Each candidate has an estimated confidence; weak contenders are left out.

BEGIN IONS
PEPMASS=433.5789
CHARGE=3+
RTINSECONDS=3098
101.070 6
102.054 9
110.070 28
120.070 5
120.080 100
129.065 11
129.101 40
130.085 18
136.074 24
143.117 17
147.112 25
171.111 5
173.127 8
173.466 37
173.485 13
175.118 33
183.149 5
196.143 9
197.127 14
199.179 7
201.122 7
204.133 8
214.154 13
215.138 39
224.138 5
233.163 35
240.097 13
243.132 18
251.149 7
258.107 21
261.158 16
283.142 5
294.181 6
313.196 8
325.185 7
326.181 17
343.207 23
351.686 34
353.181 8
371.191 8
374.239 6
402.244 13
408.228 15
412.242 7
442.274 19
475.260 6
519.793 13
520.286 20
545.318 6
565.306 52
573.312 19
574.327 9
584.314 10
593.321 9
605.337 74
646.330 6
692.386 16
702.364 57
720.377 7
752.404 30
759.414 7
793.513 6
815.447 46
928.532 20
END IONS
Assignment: LEQILHYNIR
Assignment confidence: 99%
Modified residues: none | Bonds covered: 8 of 9 | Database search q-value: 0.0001 | Order not fixed by the main ion series: N8-I9
Explained peaks:
m/z 175.12: y1+
m/z 402.24: y3+
m/z 565.31: y4+
m/z 702.36: y5+
m/z 351.69: y5++
m/z 815.45: y6+
m/z 408.23: y6++
m/z 928.53: y7+
m/z 593.32: y9++
m/z 243.13: b2+
m/z 371.19: b3+
m/z 520.29: y8-NH3++
m/z 584.31: y9-H2O++
m/z 353.18: b3-H2O+
m/z 215.14: a2+
m/z 101.07: Q immonium
m/z 102.05: E immonium
m/z 110.07: H immonium
m/z 136.07: Y immonium
Apparently also in the isolation window: IFYVPAR [z=2] - b2+ 261.16, y3+ 343.21, y4+ 442.27, y5+ 605.34, y6+ 752.40

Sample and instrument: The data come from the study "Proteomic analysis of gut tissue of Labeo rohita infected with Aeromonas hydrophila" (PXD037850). Taxon: Labeo rohita. The sample: material: intestine tissue; treatment: vehicle (PBS injection); time: 48 hours post infection. Protease used: trypsin. Instrument and fragmentation method: Orbitrap Fusion, HCD.